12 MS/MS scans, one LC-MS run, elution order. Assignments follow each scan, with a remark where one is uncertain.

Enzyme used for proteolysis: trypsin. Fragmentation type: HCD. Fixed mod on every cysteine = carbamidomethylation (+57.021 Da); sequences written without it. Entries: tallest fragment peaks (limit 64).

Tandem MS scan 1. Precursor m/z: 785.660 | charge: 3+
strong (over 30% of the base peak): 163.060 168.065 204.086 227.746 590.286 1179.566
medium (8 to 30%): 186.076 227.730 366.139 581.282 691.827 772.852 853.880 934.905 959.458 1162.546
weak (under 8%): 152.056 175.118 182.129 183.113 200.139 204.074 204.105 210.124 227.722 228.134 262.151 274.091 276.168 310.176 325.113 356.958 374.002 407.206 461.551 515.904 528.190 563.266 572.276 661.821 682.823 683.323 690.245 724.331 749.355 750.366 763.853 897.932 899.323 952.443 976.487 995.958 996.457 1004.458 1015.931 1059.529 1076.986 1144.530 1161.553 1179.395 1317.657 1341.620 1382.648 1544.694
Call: QVVEN[Glycan:HexNAc2Hex6]MTR [good]
Intensity explained: 59% | Cleavages seen: 4 of 7
Annotation: 168.065 oxonium HexNAc-2H2O, 175.118 y1, 186.076 oxonium HexNAc-H2O, 200.139 a2, 204.086 oxonium HexNAc, 204.105 y3²⁺, 210.124 b2-H2O, 228.134 b2, 276.168 y2, 310.176 b3-NH3, 366.139 oxonium HexHexNAc, 407.206 y3, 461.551 Y2³⁺, 528.190 oxonium Hex2HexNAc, 590.286 Y1²⁺, 683.323 b6-H2O, 691.827 Y2²⁺, 749.355 y6, 772.852 Y3²⁺, 853.880 Y4²⁺, 934.905 Y5²⁺, 976.487 Y0, 1179.566 Y1, 1382.648 Y2, 1544.694 Y3

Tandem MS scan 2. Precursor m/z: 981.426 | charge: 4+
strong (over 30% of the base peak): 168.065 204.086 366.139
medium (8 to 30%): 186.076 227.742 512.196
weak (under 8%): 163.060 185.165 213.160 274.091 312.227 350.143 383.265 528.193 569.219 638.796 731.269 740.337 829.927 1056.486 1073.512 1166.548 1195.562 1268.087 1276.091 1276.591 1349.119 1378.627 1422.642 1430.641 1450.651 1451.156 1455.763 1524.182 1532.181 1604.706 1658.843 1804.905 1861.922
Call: VLVAPPSEEANTTK with an N-glycan of about 2467 Da, composition not settled [good]
Annotation: 168.065 oxonium HexNAc-2H2O, 185.165 a2, 186.076 oxonium HexNAc-H2O, 204.086 oxonium HexNAc, 213.160 b2, 312.227 b3, 366.139 oxonium HexHexNAc, 383.265 b4, 512.196 oxonium HexHexNAcFuc, 528.193 oxonium Hex2HexNAc, 829.927 Y1²⁺, 1056.486 y10-NH3, 1073.512 y10, 1455.763 Y0, 1658.843 Y1, 1804.905 Y1+Fuc, 1861.922 Y2

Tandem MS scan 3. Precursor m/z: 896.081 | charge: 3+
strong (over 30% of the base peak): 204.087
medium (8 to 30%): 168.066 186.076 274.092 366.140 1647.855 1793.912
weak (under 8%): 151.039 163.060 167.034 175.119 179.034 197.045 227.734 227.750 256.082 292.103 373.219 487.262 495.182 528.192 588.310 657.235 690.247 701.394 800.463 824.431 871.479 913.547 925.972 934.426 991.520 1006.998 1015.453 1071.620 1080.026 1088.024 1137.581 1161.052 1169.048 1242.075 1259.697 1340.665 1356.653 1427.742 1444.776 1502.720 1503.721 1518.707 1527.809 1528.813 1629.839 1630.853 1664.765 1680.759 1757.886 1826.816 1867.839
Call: ANSTGTLVITNPTR with an N-glycan of about 1241 Da, composition not settled [good]
Annotation: 168.066 oxonium HexNAc-2H2O, 175.119 y1, 186.076 oxonium HexNAc-H2O, 204.087 oxonium HexNAc, 366.140 oxonium HexHexNAc, 373.219 y3, 487.262 y4, 528.192 oxonium Hex2HexNAc, 588.310 y5, 701.394 y6, 800.463 y7, 824.431 Y1²⁺, 913.547 y8, 925.972 Y2²⁺, 1006.998 Y3²⁺, 1071.620 y10, 1088.024 Y4²⁺, 1169.048 Y5²⁺, 1259.697 y12, 1444.776 Y0, 1647.855 Y1, 1793.912 Y1+Fuc

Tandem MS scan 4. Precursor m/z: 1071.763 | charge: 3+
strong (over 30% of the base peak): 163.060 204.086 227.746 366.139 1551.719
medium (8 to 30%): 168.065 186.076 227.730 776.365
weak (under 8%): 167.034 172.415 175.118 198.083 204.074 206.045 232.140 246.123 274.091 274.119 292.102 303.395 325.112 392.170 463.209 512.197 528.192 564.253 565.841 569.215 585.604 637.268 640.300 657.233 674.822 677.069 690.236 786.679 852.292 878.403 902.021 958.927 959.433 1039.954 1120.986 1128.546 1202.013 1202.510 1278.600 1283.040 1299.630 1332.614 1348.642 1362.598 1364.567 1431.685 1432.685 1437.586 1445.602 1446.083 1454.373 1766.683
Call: SWVQGNLTACGR carrying about 1865 Da of N-glycan of unsettled composition [good]
Annotation: 168.065 oxonium HexNAc-2H2O, 175.118 y1, 186.076 oxonium HexNAc-H2O, 204.086 oxonium HexNAc, 232.140 y2, 246.123 a2, 274.119 b2, 366.139 oxonium HexHexNAc, 392.170 y3, 463.209 y4, 528.192 oxonium Hex2HexNAc, 564.253 y5, 585.604 Y2³⁺, 674.822 Y0²⁺, 776.365 Y1²⁺, 958.927 Y3²⁺, 959.433 y9-NH3, 1039.954 Y4²⁺, 1120.986 Y5²⁺, 1348.642 Y0, 1551.719 Y1

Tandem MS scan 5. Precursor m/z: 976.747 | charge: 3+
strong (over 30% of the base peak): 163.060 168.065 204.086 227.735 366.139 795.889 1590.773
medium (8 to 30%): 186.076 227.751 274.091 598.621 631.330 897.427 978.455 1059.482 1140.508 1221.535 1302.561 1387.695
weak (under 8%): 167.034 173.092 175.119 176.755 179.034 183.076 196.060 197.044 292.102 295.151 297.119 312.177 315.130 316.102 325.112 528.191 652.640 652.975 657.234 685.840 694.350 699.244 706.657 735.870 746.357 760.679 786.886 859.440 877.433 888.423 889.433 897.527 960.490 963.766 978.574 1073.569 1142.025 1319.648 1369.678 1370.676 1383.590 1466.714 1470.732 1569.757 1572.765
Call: EANLTLDGYVHR carrying about 1541 Da of N-glycan of unsettled composition [good]
Annotation: 168.065 oxonium HexNAc-2H2O, 173.092 a2, 175.119 y1, 183.076 b2-H2O, 186.076 oxonium HexNAc-H2O, 204.086 oxonium HexNAc, 295.151 y2-NH3, 297.119 b3-H2O, 312.177 y2, 315.130 b3, 366.139 oxonium HexHexNAc, 528.191 oxonium Hex2HexNAc, 598.621 Y2³⁺, 631.330 y5, 652.640 Y3³⁺, 652.975 Y3³⁺+i, 694.350 Y0²⁺, 706.657 Y4³⁺, 746.357 y6, 760.679 Y5³⁺, 795.889 Y1²⁺, 859.440 y7, 897.427 Y2²⁺, 960.490 y8, 978.455 Y3²⁺, 1073.569 y9, 1140.508 Y5²⁺, 1387.695 Y0, 1590.773 Y1

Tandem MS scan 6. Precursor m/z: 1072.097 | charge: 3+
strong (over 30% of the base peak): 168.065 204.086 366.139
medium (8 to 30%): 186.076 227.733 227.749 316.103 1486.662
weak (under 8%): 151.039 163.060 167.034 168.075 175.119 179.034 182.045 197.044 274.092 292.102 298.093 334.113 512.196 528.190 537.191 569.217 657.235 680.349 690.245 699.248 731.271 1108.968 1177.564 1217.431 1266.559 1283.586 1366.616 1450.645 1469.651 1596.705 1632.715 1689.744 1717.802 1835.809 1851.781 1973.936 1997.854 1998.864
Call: NATGMEVGWYR carrying about 1931 Da of N-glycan of unsettled composition [good]
Annotation: 168.065 oxonium HexNAc-2H2O, 168.075 b2-H2O, 175.119 y1, 186.076 oxonium HexNAc-H2O, 204.086 oxonium HexNAc, 366.139 oxonium HexHexNAc, 512.196 oxonium HexHexNAcFuc, 528.190 oxonium Hex2HexNAc, 680.349 y5, 1283.586 Y0, 1486.662 Y1, 1632.715 Y1+Fuc, 1689.744 Y2, 1835.809 Y2+Fuc, 1851.781 Y3

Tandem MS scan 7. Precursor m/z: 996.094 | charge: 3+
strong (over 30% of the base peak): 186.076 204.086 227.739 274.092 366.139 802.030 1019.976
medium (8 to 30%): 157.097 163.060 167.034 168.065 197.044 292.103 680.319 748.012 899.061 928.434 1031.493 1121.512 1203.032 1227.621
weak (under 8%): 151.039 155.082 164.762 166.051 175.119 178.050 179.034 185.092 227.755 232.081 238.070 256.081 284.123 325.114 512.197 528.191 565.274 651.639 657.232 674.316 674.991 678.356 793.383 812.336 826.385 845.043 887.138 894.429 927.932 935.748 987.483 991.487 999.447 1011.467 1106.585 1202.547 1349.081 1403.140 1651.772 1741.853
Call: SPGPEETNPVHTDIFQDR + O-linked sugar of composition HexNAc1Hex1NeuAc2 (+947.323 Da) (site open) [good]
Annotation: 155.082 int. PG, 157.097 a2, 168.065 oxonium HexNAc-2H2O, 175.119 y1, 185.092 b2, 186.076 oxonium HexNAc-H2O, 204.086 oxonium HexNAc, 274.092 oxonium NeuAc-H2O, 284.123 int. GPE, 292.103 oxonium NeuAc, 366.139 oxonium HexHexNAc, 565.274 y4, 657.232 oxonium HexHexNAcNeuAc, 678.356 y5, 680.319 Y0³⁺, 748.012 Y1³⁺, 793.383 y6, 812.336 b8, 894.429 y7, 927.932 y16²⁺, 928.434 y16²⁺+i, 1019.976 Y0²⁺, 1031.493 y8, 1121.512 Y1²⁺, 1227.621 y10

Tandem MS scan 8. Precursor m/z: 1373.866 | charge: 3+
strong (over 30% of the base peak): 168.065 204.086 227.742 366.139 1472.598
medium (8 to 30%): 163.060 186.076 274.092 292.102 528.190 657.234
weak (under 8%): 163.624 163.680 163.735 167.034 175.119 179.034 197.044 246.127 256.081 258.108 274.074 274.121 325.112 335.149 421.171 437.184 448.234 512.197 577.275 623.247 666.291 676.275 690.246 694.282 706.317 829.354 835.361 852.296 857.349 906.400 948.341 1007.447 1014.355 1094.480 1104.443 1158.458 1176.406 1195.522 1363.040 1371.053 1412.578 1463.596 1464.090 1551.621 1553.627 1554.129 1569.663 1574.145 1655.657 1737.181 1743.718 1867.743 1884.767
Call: CLYGEAYPSCSSGNTSTAEEELCR with an N-glycan of about 1378 Da, composition not settled [good]
Annotation: 168.065 oxonium HexNAc-2H2O, 175.119 y1, 186.076 oxonium HexNAc-H2O, 204.086 oxonium HexNAc, 246.127 a2, 258.108 int. GEA, 274.121 b2, 335.149 y2, 366.139 oxonium HexHexNAc, 421.171 int. YGEA, 437.184 b3, 448.234 y3, 528.190 oxonium Hex2HexNAc, 577.275 y4, 623.247 b5, 666.291 a6, 676.275 b6-H2O, 694.282 b6, 706.317 y5, 829.354 a7, 835.361 y6, 857.349 b7, 906.400 y7, 1007.447 y8, 1094.480 y9, 1195.522 y10, 1371.053 Y0²⁺, 1472.598 Y1²⁺, 1574.145 Y2²⁺, 1867.743 y17-NH3, 1884.767 y17

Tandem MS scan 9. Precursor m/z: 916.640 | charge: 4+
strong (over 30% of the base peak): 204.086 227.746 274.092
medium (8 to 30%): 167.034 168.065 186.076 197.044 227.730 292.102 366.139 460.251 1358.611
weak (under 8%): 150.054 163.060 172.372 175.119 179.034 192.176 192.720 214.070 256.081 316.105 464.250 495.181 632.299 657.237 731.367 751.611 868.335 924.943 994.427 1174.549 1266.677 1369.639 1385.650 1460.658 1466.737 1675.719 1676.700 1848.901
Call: unassigned

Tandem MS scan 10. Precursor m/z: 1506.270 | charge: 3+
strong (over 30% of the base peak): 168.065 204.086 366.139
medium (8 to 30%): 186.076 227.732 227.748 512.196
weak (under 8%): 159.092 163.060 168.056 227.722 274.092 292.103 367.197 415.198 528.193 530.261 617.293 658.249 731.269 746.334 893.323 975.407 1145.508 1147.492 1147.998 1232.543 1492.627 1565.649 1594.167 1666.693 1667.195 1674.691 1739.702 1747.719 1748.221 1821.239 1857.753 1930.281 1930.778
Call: unidentified

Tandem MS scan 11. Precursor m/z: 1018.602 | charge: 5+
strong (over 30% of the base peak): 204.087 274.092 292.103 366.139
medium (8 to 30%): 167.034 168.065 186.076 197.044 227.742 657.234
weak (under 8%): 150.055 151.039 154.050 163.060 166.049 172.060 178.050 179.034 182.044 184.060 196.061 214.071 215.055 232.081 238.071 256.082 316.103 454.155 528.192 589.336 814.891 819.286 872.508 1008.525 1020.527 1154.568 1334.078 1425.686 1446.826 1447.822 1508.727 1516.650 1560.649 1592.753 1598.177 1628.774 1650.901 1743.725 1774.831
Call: unidentified

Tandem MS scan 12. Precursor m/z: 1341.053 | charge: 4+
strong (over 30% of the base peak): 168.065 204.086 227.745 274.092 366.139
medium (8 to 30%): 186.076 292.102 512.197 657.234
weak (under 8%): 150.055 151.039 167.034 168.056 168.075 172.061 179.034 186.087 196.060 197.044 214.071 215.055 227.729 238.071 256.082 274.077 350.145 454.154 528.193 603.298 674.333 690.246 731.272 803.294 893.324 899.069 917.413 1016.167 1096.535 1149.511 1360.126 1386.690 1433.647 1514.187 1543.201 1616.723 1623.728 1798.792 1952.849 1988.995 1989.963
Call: AVISLLN[Glycan:HexNAc6Hex7Fuc1NeuAc3]ETMNEAPEETK [good]
Intensity explained: 79% | Cleavages seen: 4 of 17
Annotation: 168.065 oxonium HexNAc-2H2O, 186.076 oxonium HexNAc-H2O, 204.086 oxonium HexNAc, 274.092 oxonium NeuAc-H2O, 292.102 oxonium NeuAc, 366.139 oxonium HexHexNAc, 512.197 oxonium HexHexNAcFuc, 528.193 oxonium Hex2HexNAc, 603.298 y5, 657.234 oxonium HexHexNAcNeuAc, 674.333 y6, 917.413 y8, 1096.535 Y1²⁺, 1149.511 y10, 1360.126 Y4²⁺, 1386.690 b13, 1988.995 Y0